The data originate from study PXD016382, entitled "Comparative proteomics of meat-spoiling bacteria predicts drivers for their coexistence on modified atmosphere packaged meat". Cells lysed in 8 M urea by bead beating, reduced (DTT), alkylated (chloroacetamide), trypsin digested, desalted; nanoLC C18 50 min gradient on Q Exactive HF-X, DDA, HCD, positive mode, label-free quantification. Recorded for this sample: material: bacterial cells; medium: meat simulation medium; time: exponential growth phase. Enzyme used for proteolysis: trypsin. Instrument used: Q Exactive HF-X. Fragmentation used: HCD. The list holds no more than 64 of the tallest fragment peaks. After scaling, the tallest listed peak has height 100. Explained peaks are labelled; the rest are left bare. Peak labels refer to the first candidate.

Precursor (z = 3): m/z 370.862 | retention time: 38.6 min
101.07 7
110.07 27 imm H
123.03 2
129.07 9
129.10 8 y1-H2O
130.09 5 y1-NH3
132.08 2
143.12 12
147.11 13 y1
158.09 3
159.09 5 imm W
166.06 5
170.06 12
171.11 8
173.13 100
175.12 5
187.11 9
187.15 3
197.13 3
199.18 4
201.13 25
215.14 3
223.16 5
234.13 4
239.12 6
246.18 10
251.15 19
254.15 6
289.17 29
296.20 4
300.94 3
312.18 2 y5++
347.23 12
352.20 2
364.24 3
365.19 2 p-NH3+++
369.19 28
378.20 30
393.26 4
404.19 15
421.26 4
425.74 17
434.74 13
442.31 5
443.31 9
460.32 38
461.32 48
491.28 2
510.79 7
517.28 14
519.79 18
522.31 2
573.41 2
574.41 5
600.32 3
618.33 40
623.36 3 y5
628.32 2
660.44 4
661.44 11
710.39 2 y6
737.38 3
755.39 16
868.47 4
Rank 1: WDVSPHIEK - 90%
Formula: C51H75N13O15
Bond coverage: 3 of 8
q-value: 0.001
Residues the ladder does not order: W1-V3, P5-E8